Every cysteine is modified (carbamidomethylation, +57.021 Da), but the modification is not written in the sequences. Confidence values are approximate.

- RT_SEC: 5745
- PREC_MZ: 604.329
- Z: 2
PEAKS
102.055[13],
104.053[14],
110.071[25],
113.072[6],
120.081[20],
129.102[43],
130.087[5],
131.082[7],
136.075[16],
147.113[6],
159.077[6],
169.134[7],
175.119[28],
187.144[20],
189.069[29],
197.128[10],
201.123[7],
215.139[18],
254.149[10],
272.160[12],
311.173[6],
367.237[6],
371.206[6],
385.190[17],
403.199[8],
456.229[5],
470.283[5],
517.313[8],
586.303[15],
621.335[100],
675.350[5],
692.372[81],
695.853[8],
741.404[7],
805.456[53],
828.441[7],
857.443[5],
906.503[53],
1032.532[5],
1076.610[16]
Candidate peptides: {"MGLTLAPVSYR": "confident, 99%"}
Molecular formula: C54H90N14O15S
Theoretical neutral mass: 1206.6431 Da
Share of listed intensity explained: 70%
Bond coverage: 7 of 10
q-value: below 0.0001
From protein: unspecific monooxygenase (Cyp2j11, Q3UNV2)
Position in protein: 487-497
Species: Mus musculus
Precursor neutral mass: 1206.643 Da
Peak assignments:
104.053: immonium M
136.075: immonium Y
169.134: int PV-CO
175.119: y1
187.144: int LT-CO
189.069: b2
197.128: int PV
215.139: int LT
254.149: int GLT-H2O
272.160: int GLT
311.173: y5++
385.190: b4-H2O
403.199: b4
621.335: y5
675.350: y6-NH3
692.372: y6
805.456: y7
906.503: y8
1076.610: y10

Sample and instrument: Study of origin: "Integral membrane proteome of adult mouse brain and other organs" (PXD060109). The specimen is from Mus musculus. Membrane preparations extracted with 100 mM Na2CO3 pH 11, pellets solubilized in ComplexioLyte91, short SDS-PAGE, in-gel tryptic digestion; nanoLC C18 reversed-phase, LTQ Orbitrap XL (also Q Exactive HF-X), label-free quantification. Conditions of this sample: genotype: wild type; material: kidney; extract: integral membrane fraction (carbonate-extracted); time: adult. Cleaved with trypsin.